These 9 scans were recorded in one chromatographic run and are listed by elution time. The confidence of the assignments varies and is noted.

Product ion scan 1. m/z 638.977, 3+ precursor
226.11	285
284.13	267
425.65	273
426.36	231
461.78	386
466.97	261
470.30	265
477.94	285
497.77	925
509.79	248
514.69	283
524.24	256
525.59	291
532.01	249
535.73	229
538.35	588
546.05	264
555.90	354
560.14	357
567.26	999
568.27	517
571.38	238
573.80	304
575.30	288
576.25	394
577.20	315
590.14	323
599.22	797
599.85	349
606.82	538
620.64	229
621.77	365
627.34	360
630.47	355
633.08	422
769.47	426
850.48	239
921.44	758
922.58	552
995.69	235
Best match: [Formyl]-HVQRGDEAPGATTPASHR
Est. probability: 0.35
Annotation:
226.11	285	n/a
284.13	267	y5++
425.65	273	b7++
426.36	231	n/a
461.78	386	n/a
466.97	261	n/a
470.30	265	y4
477.94	285	n/a
497.77	925	y10++
509.79	248	b9++
514.69	283	n/a
524.24	256	y11-H2O++
525.59	291	n/a
532.01	249	n/a
535.73	229	n/a
538.35	588	b10++
546.05	264	n/a
555.90	354	n/a
560.14	357	n/a
567.26	999	y5
568.27	517	n/a
571.38	238	n/a
573.80	304	b11++
575.30	288	n/a
576.25	394	n/a
577.20	315	n/a
590.14	323	n/a
599.22	797	n/a
599.85	349	n/a
606.82	538	n/a
620.64	229	n/a
621.77	365	n/a
627.34	360	n/a
630.47	355	n/a
633.08	422	p-H2O+++
769.47	426	y7
850.48	239	b7
921.44	758	b8
922.58	552	b8 M+1
995.69	235	n/a

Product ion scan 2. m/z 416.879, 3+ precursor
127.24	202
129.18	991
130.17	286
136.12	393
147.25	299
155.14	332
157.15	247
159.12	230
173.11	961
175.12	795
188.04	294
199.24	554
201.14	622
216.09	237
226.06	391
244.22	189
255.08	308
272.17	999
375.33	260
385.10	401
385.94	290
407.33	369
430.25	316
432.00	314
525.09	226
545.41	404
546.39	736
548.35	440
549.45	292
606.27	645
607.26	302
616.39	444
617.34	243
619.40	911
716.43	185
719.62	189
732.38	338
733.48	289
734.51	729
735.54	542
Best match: AEADKN[Deamidated]AYIPR
Est. probability: 0.98
PTMs: deamidation on N6
Protein match: Large ribosomal subunit protein uL5 (rplE, A0A1S1P4W9)
Protein positions: 2-12
Annotation:
127.24	202	n/a
129.18	991	n/a
130.17	286	n/a
136.12	393	imm Y
147.25	299	n/a
155.14	332	n/a
157.15	247	y1-H2O
159.12	230	n/a
173.11	961	a2
175.12	795	y1
188.04	294	n/a
199.24	554	n/a
201.14	622	b2
216.09	237	n/a
226.06	391	n/a
244.22	189	a3
255.08	308	n/a
272.17	999	y2 or b3
375.33	260	n/a
385.10	401	n/a
385.94	290	n/a
407.33	369	n/a
430.25	316	n/a
432.00	314	y7++
525.09	226	y9++
545.41	404	n/a
546.39	736	n/a
548.35	440	y4
549.45	292	n/a
606.27	645	n/a
607.26	302	n/a
616.39	444	n/a
617.34	243	n/a
619.40	911	y5
716.43	185	n/a
719.62	189	n/a
732.38	338	n/a
733.48	289	n/a
734.51	729	y6
735.54	542	n/a

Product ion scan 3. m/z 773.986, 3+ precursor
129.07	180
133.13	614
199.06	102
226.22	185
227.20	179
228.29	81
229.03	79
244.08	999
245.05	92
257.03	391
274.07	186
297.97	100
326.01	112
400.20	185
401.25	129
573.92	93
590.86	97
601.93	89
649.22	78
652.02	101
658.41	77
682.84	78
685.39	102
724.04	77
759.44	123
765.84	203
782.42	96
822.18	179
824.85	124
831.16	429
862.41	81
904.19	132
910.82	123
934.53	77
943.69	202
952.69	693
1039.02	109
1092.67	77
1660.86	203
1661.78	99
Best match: [Formyl]-DIC[Carbamidomethyl]PSAMGYHNQGHDSYDPK
Est. probability: 0.35
Annotation:
129.07	180	y1-H2O or b2++
133.13	614	n/a
199.06	102	n/a
226.22	185	y2-H2O
227.20	179	n/a
228.29	81	n/a
229.03	79	a2
244.08	999	y2
245.05	92	n/a
257.03	391	b2
274.07	186	n/a
297.97	100	n/a
326.01	112	n/a
400.20	185	n/a
401.25	129	n/a
573.92	93	y15+++
590.86	97	n/a
601.93	89	n/a
649.22	78	y11++
652.02	101	n/a
658.41	77	n/a
682.84	78	y18-H2O+++
685.39	102	n/a
724.04	77	y6
759.44	123	y13++
765.84	203	n/a
782.42	96	n/a
822.18	179	n/a
824.85	124	y14++
831.16	429	n/a
862.41	81	n/a
904.19	132	y16++
910.82	123	n/a
934.53	77	n/a
943.69	202	y17-H2O++
952.69	693	y17++
1039.02	109	b18++
1092.67	77	n/a
1660.86	203	n/a
1661.78	99	n/a

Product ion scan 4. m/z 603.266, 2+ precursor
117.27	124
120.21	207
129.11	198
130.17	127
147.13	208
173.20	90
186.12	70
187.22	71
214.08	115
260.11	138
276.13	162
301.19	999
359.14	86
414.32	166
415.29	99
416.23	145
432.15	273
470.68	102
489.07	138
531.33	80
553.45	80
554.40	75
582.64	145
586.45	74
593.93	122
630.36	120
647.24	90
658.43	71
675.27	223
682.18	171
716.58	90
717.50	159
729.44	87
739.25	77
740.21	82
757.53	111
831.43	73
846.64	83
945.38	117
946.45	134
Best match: [Carbamidomethyl]-SDDNWVMPGK
Est. probability: 0.75
Annotation:
117.27	124	n/a
120.21	207	n/a
129.11	198	y1-H2O
130.17	127	n/a
147.13	208	y1
173.20	90	n/a
186.12	70	y2-H2O
187.22	71	y2-NH3
214.08	115	n/a
260.11	138	b2
276.13	162	n/a
301.19	999	y3
359.14	86	y6++
414.32	166	y4-H2O
415.29	99	n/a
416.23	145	y7++
432.15	273	y4
470.68	102	n/a
489.07	138	b4
531.33	80	y5
553.45	80	n/a
554.40	75	n/a
582.64	145	n/a
586.45	74	n/a
593.93	122	n/a
630.36	120	n/a
647.24	90	a5
658.43	71	n/a
675.27	223	b5
682.18	171	n/a
716.58	90	n/a
717.50	159	y6
729.44	87	n/a
739.25	77	n/a
740.21	82	n/a
757.53	111	n/a
831.43	73	y7
846.64	83	n/a
945.38	117	n/a
946.45	134	y8

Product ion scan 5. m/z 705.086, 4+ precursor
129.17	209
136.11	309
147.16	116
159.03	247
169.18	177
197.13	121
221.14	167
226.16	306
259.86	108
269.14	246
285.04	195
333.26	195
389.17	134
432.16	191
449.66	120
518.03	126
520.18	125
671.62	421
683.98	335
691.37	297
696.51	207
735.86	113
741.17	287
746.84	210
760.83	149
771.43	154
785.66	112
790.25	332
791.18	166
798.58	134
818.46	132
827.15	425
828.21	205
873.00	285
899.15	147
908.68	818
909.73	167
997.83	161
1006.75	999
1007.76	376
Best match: SATFMPK[Carbamyl]PVYGDNGSGMHVHQSIWK
Est. probability: 0.80
Annotation:
129.17	209	y1-H2O
136.11	309	imm Y
147.16	116	y1
159.03	247	n/a
169.18	177	n/a
197.13	121	n/a
221.14	167	n/a
226.16	306	n/a
259.86	108	n/a
269.14	246	n/a
285.04	195	n/a
333.26	195	y2
389.17	134	b4-H2O
432.16	191	n/a
449.66	120	n/a
518.03	126	y8++
520.18	125	b5-H2O
671.62	421	y18+++
683.98	335	y12++
691.37	297	n/a
696.51	207	n/a
735.86	113	n/a
741.17	287	y13++
746.84	210	n/a
760.83	149	y20+++
771.43	154	n/a
785.66	112	n/a
790.25	332	n/a
791.18	166	n/a
798.58	134	n/a
818.46	132	n/a
827.15	425	y15++ or b16++
828.21	205	n/a
873.00	285	n/a
899.15	147	n/a
908.68	818	y16++
909.73	167	n/a
997.83	161	n/a
1006.75	999	y18++
1007.76	376	n/a

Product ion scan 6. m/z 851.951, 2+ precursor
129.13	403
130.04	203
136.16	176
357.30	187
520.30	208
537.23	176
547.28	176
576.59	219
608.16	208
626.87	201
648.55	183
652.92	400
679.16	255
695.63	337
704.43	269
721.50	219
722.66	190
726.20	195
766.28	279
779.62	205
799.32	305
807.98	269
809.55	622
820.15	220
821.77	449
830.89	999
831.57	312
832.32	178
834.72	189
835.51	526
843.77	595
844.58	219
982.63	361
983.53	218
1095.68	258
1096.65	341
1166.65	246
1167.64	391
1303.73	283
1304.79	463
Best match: EK[Carbamyl]VHALTDRFPIYA
Est. probability: 0.55
Other possibilities: [Carbamyl]-EKVHALTDRFPIYA (0.25)
Annotation (top candidate):
129.13	403	n/a
130.04	203	n/a
136.16	176	imm Y
357.30	187	n/a
520.30	208	b4-NH3
537.23	176	b4
547.28	176	b9++
576.59	219	n/a
608.16	208	n/a
626.87	201	n/a
648.55	183	n/a
652.92	400	n/a
679.16	255	n/a
695.63	337	n/a
704.43	269	b6-NH3
721.50	219	b6
722.66	190	n/a
726.20	195	b12++
766.28	279	n/a
779.62	205	n/a
799.32	305	n/a
807.98	269	n/a
809.55	622	n/a
820.15	220	n/a
821.77	449	n/a
830.89	999	n/a
831.57	312	n/a
832.32	178	n/a
834.72	189	n/a
835.51	526	n/a
843.77	595	n/a
844.58	219	n/a
982.63	361	y8
983.53	218	y8 M+1
1095.68	258	y9
1096.65	341	n/a
1166.65	246	y10
1167.64	391	n/a
1303.73	283	y11
1304.79	463	n/a

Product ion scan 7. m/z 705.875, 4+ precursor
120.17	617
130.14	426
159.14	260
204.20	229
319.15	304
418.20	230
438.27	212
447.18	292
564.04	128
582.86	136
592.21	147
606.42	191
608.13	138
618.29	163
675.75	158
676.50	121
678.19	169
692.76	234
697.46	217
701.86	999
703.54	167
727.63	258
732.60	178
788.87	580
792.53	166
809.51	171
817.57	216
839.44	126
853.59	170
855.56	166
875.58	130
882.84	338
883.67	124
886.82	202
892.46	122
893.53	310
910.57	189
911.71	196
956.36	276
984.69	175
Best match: [Carbamidomethyl]-QLRPAWTFSTGLLNGHEGAPLVVDGK
Est. probability: 0.55
Annotation:
120.17	617	imm F
130.14	426	y1-NH3
159.14	260	imm W
204.20	229	y2
319.15	304	y3
418.20	230	y4
438.27	212	b3-NH3
447.18	292	n/a
564.04	128	n/a
582.86	136	n/a
592.21	147	n/a
606.42	191	b5-NH3
608.13	138	n/a
618.29	163	n/a
675.75	158	n/a
676.50	121	n/a
678.19	169	n/a
692.76	234	n/a
697.46	217	n/a
701.86	999	p-H2O++++
703.54	167	y14++
727.63	258	y7
732.60	178	n/a
788.87	580	y16++
792.53	166	b6-NH3
809.51	171	b6
817.57	216	n/a
839.44	126	y17++
853.59	170	n/a
855.56	166	y9
875.58	130	n/a
882.84	338	y18++
883.67	124	n/a
886.82	202	n/a
892.46	122	b7-H2O or b25+++
893.53	310	b7-NH3
910.57	189	b7
911.71	196	n/a
956.36	276	y19++
984.69	175	y10

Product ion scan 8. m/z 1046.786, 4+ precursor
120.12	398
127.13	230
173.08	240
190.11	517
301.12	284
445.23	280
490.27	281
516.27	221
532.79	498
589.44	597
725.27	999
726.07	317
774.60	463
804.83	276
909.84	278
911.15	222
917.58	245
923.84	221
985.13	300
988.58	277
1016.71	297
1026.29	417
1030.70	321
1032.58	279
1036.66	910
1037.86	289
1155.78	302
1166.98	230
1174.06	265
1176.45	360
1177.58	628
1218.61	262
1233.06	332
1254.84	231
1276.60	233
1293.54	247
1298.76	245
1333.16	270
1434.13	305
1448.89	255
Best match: AIDAAGHPALLFVDGVSSIGSLPFK[Carbamyl]ADEWKVDC[Carbamidomethyl]AIAGSQK
Est. probability: 0.20
Other possibilities: AIDAAGHPALLFVDGVSSIGSLPFKADEWK[Carbamyl]VDC[Carbamidomethyl]AIAGSQK (0.05); AIDAAGHPALLFVDGVSSIGSLPFKADEWKVDC[Carbamidomethyl]AIAGSQK[Carbamyl] (0.05)
Annotation (top candidate):
120.12	398	imm F
127.13	230	n/a
173.08	240	n/a
190.11	517	n/a
301.12	284	n/a
445.23	280	n/a
490.27	281	y5
516.27	221	n/a
532.79	498	n/a
589.44	597	b12++
725.27	999	b15++
726.07	317	n/a
774.60	463	b16++
804.83	276	n/a
909.84	278	n/a
911.15	222	n/a
917.58	245	b10
923.84	221	n/a
985.13	300	n/a
988.58	277	n/a
1016.71	297	n/a
1026.29	417	n/a
1030.70	321	b11
1032.58	279	n/a
1036.66	910	n/a
1037.86	289	n/a
1155.78	302	n/a
1166.98	230	y21-H2O++ or y21-NH3++
1174.06	265	n/a
1176.45	360	y11
1177.58	628	b12
1218.61	262	n/a
1233.06	332	n/a
1254.84	231	n/a
1276.60	233	b13
1293.54	247	n/a
1298.76	245	n/a
1333.16	270	n/a
1434.13	305	n/a
1448.89	255	b15

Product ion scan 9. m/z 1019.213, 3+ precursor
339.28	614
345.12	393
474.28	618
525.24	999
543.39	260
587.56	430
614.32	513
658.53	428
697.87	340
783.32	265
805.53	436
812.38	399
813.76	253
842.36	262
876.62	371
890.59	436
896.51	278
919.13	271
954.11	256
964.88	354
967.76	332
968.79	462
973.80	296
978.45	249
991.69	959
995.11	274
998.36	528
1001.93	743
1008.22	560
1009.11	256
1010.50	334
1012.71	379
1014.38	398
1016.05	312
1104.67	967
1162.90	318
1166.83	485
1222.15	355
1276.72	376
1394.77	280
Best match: [Carbamyl]-LVTWAPTRLEAIDAQATALDAFAIEGIR
Est. probability: 0.90
PTMs: carbamylation on the N-terminus
Protein match: propionyl-CoA carboxylase (KEC54_16665, A0AAX3W9I0)
Protein positions: 394-421
Annotation:
339.28	614	b3-H2O
345.12	393	y3
474.28	618	y4
525.24	999	n/a
543.39	260	b4
587.56	430	y5
614.32	513	b5
658.53	428	y6
697.87	340	b12++
783.32	265	n/a
805.53	436	y7
812.38	399	b7
813.76	253	n/a
842.36	262	n/a
876.62	371	y8
890.59	436	b16++
896.51	278	n/a
919.13	271	n/a
954.11	256	n/a
964.88	354	n/a
967.76	332	n/a
968.79	462	b8
973.80	296	n/a
978.45	249	n/a
991.69	959	y9
995.11	274	n/a
998.36	528	n/a
1001.93	743	n/a
1008.22	560	n/a
1009.11	256	n/a
1010.50	334	n/a
1012.71	379	n/a
1014.38	398	n/a
1016.05	312	n/a
1104.67	967	y10
1162.90	318	n/a
1166.83	485	n/a
1222.15	355	y23++
1276.72	376	y12
1394.77	280	b12

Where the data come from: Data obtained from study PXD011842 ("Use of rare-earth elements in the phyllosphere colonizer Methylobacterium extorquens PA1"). Taxon: Methylorubrum extorquens PA1. Sample conditions: strain: PA1; material: bacterial cells. Proteins were digested with trypsin. The instrument was Orbitrap Fusion, and the fragmentation method was HCD. Fragments were measured at unit resolution, so match them within 0.5 m/z.